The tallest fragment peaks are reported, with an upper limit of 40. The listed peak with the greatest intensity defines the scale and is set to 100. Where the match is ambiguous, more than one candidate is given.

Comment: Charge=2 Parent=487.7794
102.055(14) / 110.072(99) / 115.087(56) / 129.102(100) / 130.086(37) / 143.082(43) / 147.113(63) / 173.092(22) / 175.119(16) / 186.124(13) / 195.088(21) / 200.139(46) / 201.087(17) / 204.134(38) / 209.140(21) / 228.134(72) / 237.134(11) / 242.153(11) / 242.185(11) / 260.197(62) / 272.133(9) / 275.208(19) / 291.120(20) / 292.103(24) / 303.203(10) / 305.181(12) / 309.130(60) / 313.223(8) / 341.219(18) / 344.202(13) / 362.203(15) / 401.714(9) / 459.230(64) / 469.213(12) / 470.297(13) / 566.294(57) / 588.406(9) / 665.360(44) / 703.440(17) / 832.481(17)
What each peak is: E immonium 102.055, a2 115.087, y1-H2O 129.102, y1-NH3 130.086, b2 143.082, y1 147.113, y2 275.208, y5 588.406, y6 703.440, y7 832.481
Putative peptide: AAEDVTIKK
Reliability: 0.99
Lower-ranked matches: n/a
Mods: none; Molecular formula: C42H75N11O15; Precursor mass error: -0.2 ppm; Intensity explained: 31%; Bond coverage: 5 of 8

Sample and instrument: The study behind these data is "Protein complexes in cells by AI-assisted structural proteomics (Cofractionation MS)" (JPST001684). Source organism: Bacillus subtilis subsp. subtilis str. 168. Conditions of this sample: strain: 168. Protein digestion was performed with trypsin. Spectra from Q Exactive.